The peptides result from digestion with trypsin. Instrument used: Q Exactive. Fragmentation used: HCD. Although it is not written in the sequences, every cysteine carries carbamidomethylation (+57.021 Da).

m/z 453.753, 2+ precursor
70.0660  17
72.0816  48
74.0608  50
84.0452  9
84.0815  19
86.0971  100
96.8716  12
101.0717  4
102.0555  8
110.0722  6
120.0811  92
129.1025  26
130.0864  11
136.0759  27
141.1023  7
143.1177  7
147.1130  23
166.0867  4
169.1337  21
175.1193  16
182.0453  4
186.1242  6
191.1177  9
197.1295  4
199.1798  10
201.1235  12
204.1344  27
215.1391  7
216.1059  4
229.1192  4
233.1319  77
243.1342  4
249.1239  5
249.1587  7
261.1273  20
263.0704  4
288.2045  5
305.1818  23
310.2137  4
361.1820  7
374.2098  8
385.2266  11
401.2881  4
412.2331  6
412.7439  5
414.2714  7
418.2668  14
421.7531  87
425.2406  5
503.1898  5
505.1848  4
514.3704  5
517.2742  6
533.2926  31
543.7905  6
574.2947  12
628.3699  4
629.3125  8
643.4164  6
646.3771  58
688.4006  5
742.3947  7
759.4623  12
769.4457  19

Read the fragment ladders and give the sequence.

The precursor has m/z 453.753 and charge 2+, which gives a neutral mass of 905.491 Da.

y series, read from the C-terminus, beginning at water plus a proton (19.018):
y1 147.1130: +128.0952 = K
y2 204.1344: +57.0214 = G
y3 305.1818: +101.0474 = T
y4 418.2668: +113.0850 = L/I
y5 533.2926: +115.0258 = D
y6 646.3771: +113.0845 = L/I
y7 759.4623: +113.0852 = L/I
What remains between the final y ion and the whole peptide (MH+)? 147.04 = M(+15.99)

b ladder, read from the N-terminal end, beginning with a proton (1.007):
b2 261.1273: +260.1200 = a gap that may be L/I + M(+15.99), or P + Y (this step gives no order)
b3 374.2098: +113.0825 = L/I

Result: M[Oxidation]LLDLTGK, 905.489 Da (calculated). Telling L from I takes more than these masses.

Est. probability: 0.99
Peaks accounted for: 86.0971 is imm(L/I) | 421.7531 is prec-CH4SO++ | 233.1319 is a2 | 646.3771 is y6 | 74.0608 is imm(T) | 533.2926 is y5 | 204.1344 is y2 | 129.1025 is y1-H2O | 305.1818 is y3 | 147.1130 is y1 | 261.1273 is b2 | 84.0815 is imm(K-NH3) | 418.2668 is y4 | 201.1235 is y4-NH3++ | 759.4623 is y7 | 130.0864 is y1-NH3 | 374.2098 is b3 | 186.1242 is y2-H2O | 425.2406 is b4-CH4SO | 197.1295 is b2-CH4SO | 310.2137 is b3-CH4SO | 628.3699 is y6-H2O